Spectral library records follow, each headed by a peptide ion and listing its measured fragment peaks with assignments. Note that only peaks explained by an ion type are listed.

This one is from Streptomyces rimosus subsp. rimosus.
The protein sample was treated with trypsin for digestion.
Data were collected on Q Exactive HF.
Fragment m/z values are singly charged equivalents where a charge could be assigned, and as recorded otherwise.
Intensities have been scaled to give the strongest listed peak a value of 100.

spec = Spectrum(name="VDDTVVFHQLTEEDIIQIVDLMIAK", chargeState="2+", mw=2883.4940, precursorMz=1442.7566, msms={
    218.150: (11, "y2"),
    242.150: (10, "int QL"),
    328.187: (7, "int IVD"),
    331.234: (13, "y3"),
    413.170: (7, "b4-18"),
    431.179: (13, "b4"),
    456.246: (10, "int QIVD"),
    462.276: (18, "y4"),
    512.237: (12, "b5-18"),
    530.246: (19, "b5"),
    575.359: (19, "y5"),
    629.317: (8, "b6"),
    690.387: (17, "y6"),
    789.456: (16, "y7"),
    885.449: (9, "a8"),
    902.542: (8, "y8"),
    913.445: (21, "b8"),
    1030.600: (10, "y9"),
    1041.502: (27, "b9"),
    1154.592: (23, "b10"),
    1384.678: (13, "b12"),
    1513.720: (12, "b13"),
    1628.746: (48, "b14"),
    1713.832: (7, "a15"),
    1741.833: (59, "b15"),
    1844.013: (23, "y16"),
    1854.917: (54, "b16"),
    1964.964: (7, "b17-18"),
    1982.976: (37, "b17"),
    2096.059: (26, "b18"),
    2109.128: (17, "y18"),
    2256.203: (17, "y19"),
    2310.151: (13, "b20"),
    2884.500: (100, "p")
})
Posterior probability: 0.99